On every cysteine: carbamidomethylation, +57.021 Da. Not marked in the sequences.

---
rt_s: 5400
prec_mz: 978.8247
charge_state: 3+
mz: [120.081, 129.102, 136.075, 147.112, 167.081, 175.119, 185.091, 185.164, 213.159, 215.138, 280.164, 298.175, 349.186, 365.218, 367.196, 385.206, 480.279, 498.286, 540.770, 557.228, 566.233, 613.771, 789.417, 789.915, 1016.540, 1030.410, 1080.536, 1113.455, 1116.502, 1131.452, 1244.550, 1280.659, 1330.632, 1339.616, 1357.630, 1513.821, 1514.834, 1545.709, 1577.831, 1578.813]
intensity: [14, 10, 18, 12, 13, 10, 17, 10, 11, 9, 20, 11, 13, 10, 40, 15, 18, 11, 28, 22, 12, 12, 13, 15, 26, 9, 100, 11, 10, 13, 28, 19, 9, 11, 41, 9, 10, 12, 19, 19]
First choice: YAYKDEEMTLIPSISLPSM[Oxidation]SPTVAFK
ID confidence: probable
Other contenders: nothing close
Modified residues: oxidation on M19 | Explained intensity: 77% | Bonds covered: 8 of 25 | From protein: Uncharacterized protein (AXG93_638s1410, A0A176W6R4)
Matched peaks:
imm(F)	120.081
y_1-H2O	129.102
imm(Y)	136.075
y_1	147.112
PS-H2O internal	167.081
PS internal	185.091
TL internal	215.138
IPS-H2O internal	280.164
IPS internal	298.175
y_3	365.218
PSIS internal	385.206
y_10++	540.770
b_9-H2O++	557.228
b_9++	566.233
b_10-H2O++	613.771
y_15++	789.417
y_15++ isotope	789.915
y_10-CH4SO	1016.540
b_8	1030.410
y_10	1080.536
b_9-H2O	1113.455
b_9	1131.452
b_10	1244.550
y_12	1280.659
b_11-H2O	1339.616
b_11	1357.630
y_15-CH4SO	1513.821
y_15-CH4SO isotope	1514.834
y_15	1577.831

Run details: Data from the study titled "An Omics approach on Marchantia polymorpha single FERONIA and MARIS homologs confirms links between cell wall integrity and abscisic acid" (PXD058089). The sample comes from Marchantia polymorpha. Recorded for this sample: run type: fraction series; material: thallus with rhizoids; pooled conditions: Tak-1, Tak-2, Mpfer-1, Mpmri-1; extract: strong cation exchange fractionation; fraction: SCX fraction 7. Proteins were subjected to digestion with trypsin. Which instrument and fragmentation? Q Exactive Plus and HCD.